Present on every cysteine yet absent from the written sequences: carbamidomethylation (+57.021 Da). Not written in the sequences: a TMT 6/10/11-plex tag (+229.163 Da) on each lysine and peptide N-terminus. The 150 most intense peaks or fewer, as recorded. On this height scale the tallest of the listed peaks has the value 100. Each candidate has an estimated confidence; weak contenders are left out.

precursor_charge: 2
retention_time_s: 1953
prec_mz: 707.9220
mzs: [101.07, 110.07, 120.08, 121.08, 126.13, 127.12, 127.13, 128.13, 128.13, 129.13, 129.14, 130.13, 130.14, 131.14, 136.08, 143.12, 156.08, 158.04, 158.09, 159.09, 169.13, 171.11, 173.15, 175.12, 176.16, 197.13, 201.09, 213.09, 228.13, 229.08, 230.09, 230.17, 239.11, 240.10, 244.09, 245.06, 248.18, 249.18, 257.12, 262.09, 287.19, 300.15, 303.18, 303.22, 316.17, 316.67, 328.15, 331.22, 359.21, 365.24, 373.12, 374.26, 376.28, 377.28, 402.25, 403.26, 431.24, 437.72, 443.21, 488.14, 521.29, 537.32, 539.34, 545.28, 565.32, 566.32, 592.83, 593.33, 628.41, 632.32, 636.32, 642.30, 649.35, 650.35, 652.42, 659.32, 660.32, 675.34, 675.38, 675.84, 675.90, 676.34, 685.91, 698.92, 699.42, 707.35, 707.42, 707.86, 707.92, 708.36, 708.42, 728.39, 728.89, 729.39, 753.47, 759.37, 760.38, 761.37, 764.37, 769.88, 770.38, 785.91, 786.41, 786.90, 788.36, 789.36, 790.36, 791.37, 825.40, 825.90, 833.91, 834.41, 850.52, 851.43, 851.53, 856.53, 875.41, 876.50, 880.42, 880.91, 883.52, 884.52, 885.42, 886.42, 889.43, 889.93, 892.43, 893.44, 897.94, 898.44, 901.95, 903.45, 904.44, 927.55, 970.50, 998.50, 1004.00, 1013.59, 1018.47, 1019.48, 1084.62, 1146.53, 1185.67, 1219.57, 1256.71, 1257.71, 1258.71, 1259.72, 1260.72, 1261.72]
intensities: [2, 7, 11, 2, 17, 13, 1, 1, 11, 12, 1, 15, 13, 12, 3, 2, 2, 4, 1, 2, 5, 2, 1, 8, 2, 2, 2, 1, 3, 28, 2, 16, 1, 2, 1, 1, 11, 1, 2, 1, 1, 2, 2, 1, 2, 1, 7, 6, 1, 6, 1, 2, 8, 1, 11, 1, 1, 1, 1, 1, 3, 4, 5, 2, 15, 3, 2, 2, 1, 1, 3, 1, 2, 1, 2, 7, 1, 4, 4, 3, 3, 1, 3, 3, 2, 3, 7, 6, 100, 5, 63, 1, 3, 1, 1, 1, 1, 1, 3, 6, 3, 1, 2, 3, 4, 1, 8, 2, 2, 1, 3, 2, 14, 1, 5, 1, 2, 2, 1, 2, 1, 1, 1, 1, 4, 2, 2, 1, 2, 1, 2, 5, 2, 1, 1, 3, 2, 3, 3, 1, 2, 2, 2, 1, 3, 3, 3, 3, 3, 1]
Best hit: TAYPTIYK, probability 0.99
PTMs: only the fixed ones
Chemical formula: C62[13C]8H109N11[15N]2O17
Monoisotopic mass: 1413.8273 Da
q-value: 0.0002
Source protein: L-aspartate oxidase (nadB, A0ABX6NBU5)
Observed mass: 1413.829 Da
Residues the ladder does not order: none
Ion assignments: precursor++ at 707.92 | precursor++ M+1 at 708.42 | tag reporter at 126.13 | intact tag at 230.17 | tag reporter at 130.13 | b3 at 565.32 | y5 at 850.52 | tag reporter at 127.12 | tag reporter at 130.14 | tag reporter at 129.13 | tag reporter at 131.14 | tag reporter at 128.13 | b2 at 402.25 | y1 at 376.28 | b1 at 331.22 | y2 at 539.34 | y5 M+1 at 851.53 | a3 at 537.32 | imm Y at 136.08 | precursor-H2O++ at 698.92 | y6 at 1013.59 | b3 M+1 at 566.32 | b6 at 876.50 | y7 at 1084.62 | a2 at 374.26 | y3 at 652.42 | precursor-H2O++ M+1 at 699.42 | tag reporter at 128.13 | y1 M+1 at 377.28 | tag reporter at 127.13 | y4 at 753.47 | tag reporter at 129.14 | b2 M+1 at 403.26 | a1 at 303.22

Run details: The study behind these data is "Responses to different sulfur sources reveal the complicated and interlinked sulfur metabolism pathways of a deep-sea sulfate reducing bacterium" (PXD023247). Sampled organism(s): Oceanidesulfovibrio marinus. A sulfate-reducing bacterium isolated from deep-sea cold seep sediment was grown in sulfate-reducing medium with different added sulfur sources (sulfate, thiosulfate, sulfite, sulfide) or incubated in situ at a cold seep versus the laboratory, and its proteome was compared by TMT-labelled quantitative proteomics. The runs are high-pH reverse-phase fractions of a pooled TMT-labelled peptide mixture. The sample: run type: fraction series; strain: CS1; material: cells. Cleaved with trypsin. Setup: Q Exactive Plus, HCD.